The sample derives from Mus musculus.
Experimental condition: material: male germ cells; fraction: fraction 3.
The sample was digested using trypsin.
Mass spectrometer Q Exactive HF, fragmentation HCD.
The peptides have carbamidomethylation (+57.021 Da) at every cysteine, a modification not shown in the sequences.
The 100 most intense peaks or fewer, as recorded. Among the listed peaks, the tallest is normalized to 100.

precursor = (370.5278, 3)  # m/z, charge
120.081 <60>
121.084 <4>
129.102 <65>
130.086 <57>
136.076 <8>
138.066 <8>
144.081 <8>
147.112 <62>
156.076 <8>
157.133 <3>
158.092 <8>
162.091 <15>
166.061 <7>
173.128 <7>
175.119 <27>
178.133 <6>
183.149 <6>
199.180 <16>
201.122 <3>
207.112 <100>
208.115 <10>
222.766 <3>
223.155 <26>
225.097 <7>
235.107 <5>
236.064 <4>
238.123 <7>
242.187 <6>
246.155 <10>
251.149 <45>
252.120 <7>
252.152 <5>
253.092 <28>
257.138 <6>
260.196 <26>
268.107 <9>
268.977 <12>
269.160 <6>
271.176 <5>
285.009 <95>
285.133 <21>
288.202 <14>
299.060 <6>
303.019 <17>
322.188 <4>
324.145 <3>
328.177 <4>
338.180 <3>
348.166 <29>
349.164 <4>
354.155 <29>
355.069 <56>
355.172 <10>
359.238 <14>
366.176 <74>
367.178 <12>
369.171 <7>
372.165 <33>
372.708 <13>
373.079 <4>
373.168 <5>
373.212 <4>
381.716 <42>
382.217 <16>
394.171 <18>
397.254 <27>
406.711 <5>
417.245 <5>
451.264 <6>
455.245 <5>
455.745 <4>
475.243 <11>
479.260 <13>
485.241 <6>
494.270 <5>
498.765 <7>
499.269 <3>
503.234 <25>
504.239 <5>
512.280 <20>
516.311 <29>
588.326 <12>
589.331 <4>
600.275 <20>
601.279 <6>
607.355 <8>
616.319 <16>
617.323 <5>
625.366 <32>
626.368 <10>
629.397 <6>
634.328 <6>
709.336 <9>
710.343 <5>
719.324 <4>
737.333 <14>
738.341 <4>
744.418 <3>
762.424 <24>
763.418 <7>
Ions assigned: 120.081 is imm(F); 121.084 is imm(F)+i; 129.102 is y1-H2O; 130.086 is y1-NH3; 147.112 is y1; 242.187 is y2-H2O; 260.196 is y2; 354.155 is int SFH-H2O; 366.176 is int HLD; 367.178 is int HLD+i; 372.165 is int SFH; 372.708 is y6-H2O^2; 373.168 is int SFH+i; 373.212 is y6-H2O^2+i; 381.716 is y6^2; 382.217 is y6^2+i; 397.254 is y3; 455.245 is y7^2; 455.745 is y7^2+i; 479.260 is int LDHL; 494.270 is y4-H2O; 498.765 is y8^2; 499.269 is y8^2+i; 503.234 is int HLDH; 504.239 is int HLDH+i; 512.280 is y4; 607.355 is y5-H2O; 625.366 is y5; 626.368 is y5+i; 744.418 is y6-H2O; 762.424 is y6
What it could be:
- [Acetyl]-ASFHLDHLK	confident, 99%
Calculated mass: 1108.5665 Da
Precursor mass error: -4.5 ppm
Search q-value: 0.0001
Order not shown by the fragments: none